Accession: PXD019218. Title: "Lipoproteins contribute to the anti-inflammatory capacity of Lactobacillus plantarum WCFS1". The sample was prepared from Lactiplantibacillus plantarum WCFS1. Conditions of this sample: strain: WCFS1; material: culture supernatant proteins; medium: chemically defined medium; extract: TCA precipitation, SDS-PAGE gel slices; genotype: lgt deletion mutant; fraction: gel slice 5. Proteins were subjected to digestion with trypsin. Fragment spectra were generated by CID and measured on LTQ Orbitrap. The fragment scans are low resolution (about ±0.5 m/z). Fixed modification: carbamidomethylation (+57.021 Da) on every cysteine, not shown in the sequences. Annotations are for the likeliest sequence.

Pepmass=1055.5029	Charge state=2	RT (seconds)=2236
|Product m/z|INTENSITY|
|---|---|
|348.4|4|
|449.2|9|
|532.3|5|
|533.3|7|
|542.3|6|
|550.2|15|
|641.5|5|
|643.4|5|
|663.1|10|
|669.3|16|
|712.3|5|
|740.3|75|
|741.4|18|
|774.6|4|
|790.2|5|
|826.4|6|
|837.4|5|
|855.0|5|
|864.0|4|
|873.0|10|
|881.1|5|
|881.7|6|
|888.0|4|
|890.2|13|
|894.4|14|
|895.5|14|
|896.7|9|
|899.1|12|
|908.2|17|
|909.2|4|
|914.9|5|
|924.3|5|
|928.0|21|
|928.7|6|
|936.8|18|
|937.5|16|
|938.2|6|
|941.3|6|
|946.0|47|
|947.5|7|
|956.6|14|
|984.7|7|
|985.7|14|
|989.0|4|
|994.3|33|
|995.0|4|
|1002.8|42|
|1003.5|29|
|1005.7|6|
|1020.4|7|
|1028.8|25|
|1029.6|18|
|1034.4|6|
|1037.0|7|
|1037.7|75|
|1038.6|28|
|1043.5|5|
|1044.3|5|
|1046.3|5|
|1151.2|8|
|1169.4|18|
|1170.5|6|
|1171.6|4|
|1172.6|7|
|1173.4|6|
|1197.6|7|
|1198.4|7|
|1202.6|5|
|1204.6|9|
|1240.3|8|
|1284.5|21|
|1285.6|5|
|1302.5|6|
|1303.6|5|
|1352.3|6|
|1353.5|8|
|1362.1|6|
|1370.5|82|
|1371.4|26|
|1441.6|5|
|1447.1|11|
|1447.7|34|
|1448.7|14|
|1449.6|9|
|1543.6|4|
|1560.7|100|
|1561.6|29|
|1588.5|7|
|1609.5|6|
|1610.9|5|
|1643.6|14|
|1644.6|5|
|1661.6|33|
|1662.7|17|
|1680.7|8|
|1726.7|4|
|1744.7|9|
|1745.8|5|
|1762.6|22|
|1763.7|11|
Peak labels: 449.2 [y4]; 550.2 [y5]; 663.1 [y6]; 669.3 [b6]; 712.3 [a7]; 740.3 [b7]; 741.4 [b7 13C]; 826.4 [y7]; 837.4 [b8]; 899.1 [y16^2+]; 908.2 [b9]; 909.2 [b9 13C]; 924.3 [y8-NH3]; 941.3 [y8]; 946.0 [b17^2+]; 956.6 [y17^2+]; 1002.8 [b18^2+]; 1169.4 [b11]; 1170.5 [b11 13C]; 1202.6 [y10]; 1284.5 [b12]; 1285.6 [b12 13C]; 1353.5 [y12-NH3]; 1370.5 [y12]; 1371.4 [y12 13C]; 1441.6 [y13]; 1447.7 [b13]; 1448.7 [b13 13C]; 1543.6 [b14-NH3]; 1560.7 [b14]; 1561.6 [b14 13C]; 1588.5 [y14]; 1643.6 [b15-H2O]; 1661.6 [b15]; 1662.7 [b15 13C]; 1744.7 [b16-H2O]; 1762.6 [b16]; 1763.7 [b16 13C]
Possible sequences:
1. VVDAHFAPAFNDYLTTQNS (prob. 99%)
Modifications: none; Formula: C95H136N24O31; Bond coverage: 15 of 18; Protein: Foldase protein PrsA 2 (prsA2, Q88T16); Protein positions: 291-309